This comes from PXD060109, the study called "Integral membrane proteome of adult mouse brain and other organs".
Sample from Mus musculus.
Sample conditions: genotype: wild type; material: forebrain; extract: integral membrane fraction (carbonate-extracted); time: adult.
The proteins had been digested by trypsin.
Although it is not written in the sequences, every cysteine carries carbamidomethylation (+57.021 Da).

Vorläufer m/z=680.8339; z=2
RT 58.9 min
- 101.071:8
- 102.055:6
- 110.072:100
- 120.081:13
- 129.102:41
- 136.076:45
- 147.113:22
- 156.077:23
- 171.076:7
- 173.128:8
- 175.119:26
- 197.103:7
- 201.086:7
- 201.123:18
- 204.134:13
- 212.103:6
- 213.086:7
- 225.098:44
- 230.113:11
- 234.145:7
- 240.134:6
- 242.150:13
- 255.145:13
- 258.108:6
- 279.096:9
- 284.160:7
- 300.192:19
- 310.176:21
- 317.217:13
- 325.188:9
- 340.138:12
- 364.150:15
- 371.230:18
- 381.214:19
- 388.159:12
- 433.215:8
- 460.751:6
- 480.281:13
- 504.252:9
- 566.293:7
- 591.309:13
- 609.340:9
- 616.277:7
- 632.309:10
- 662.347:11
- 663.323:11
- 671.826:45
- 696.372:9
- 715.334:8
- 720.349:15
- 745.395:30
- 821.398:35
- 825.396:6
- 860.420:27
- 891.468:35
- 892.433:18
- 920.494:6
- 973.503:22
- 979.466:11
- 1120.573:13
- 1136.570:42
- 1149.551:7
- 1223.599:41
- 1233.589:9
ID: HSYIDLQAGSGGR
ID confidence: 0.99
Precursor error: +0.1 ppm
Share of listed intensity explained: 45%
Taxon: Mus musculus
Observed mass: 1359.653 Da
Residues whose order the peaks leave open: G9-G12
Fragment matches: y1 at 175.119 | y5 at 433.215 | y6 at 504.252 | y7 at 632.309 | y8 at 745.395 | y9 at 860.420 | y10 at 973.503 | y11 at 1136.570 | y12 at 1223.599 | b2 at 225.098 | b3 at 388.159 | b5 at 616.277 | a2 at 197.103 | precursor-H2O²⁺ at 671.826 | internal-LQ at 242.150 | Q immonium at 101.071 | H immonium at 110.072 | Y immonium at 136.076